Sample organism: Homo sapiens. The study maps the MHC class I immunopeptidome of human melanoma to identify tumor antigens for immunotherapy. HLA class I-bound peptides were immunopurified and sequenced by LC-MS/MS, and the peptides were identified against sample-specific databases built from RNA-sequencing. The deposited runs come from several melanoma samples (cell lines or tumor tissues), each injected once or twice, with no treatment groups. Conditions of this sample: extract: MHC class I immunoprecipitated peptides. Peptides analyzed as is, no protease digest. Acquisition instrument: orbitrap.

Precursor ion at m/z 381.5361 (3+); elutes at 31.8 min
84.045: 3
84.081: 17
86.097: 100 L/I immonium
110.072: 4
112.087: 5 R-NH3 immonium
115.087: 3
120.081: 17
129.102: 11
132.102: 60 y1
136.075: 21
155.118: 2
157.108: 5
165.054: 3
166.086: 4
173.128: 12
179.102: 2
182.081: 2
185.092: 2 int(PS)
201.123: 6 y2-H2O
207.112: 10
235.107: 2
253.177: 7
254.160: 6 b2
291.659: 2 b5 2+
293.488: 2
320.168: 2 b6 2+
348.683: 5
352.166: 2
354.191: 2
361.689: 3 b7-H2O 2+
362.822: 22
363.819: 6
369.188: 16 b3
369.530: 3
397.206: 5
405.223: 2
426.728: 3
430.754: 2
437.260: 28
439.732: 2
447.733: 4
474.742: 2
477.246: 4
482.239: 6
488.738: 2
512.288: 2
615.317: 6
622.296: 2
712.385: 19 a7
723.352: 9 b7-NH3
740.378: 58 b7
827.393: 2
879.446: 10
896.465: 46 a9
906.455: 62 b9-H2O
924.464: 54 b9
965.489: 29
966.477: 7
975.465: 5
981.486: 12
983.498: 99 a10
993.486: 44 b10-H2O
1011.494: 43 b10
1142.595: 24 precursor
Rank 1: RPDGRGTPSSL
Confidence: firm
Molecular formula: C46H79N17O17; Mass error: +2.2 ppm; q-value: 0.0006; Protein's organism: Homo sapiens; Order taken from the database: R1-P2, G4-R5, P8-S9